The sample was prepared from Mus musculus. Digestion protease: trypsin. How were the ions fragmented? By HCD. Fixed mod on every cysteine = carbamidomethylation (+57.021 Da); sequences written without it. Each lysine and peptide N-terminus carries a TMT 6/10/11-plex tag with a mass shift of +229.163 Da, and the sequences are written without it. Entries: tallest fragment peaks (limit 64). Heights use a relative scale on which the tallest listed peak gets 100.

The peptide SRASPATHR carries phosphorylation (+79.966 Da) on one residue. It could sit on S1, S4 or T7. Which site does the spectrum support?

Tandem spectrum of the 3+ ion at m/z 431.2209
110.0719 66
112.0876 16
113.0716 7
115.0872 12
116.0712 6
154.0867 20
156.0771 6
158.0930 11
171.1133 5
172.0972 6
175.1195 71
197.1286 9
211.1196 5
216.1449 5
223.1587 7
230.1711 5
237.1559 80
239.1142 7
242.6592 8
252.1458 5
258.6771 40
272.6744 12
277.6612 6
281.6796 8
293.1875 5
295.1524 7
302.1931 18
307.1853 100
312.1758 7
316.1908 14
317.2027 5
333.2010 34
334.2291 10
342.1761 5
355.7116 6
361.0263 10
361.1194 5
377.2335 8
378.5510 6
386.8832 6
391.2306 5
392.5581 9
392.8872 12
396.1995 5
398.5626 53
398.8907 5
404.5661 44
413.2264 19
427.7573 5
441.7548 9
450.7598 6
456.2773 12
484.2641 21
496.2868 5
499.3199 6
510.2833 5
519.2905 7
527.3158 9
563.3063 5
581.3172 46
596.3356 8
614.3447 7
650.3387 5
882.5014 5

S4 bears the modification, and the peptide is SRAS[Phospho]PATHR. Evidence: b2 2+ at 237.1559, b3 2+ at 272.6744 and b1 at 317.2027. Fits S4. Does not fit S1. y3 at 413.2264, y4 at 484.2641 and y5 at 581.3172: consistent with S4, not with T7.

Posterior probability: 99%
Fragment assignments:
110.0719,imm(H)
112.0876,imm(R-NH3)
158.0930,y1-NH3
175.1195,y1
211.1196,TH-CO internal
230.1711,whole tag
237.1559,b2 2+
239.1142,TH internal
272.6744,b3 2+
295.1524,y2-NH3
307.1853,b4-H3PO4 2+
312.1758,y2
317.2027,b1
355.7116,b5-H3PO4 2+
391.2306,b6-H3PO4 2+
396.1995,y3-NH3
398.5626,precursor-H3PO4 3+
413.2264,y3
441.7548,b7-H3PO4 2+
456.2773,b2-NH3
484.2641,y4
510.2833,b8-H3PO4 2+
527.3158,b3-NH3
563.3063,y5-H2O
581.3172,y5
650.3387,y6-H3PO4
882.5014,b7-H3PO4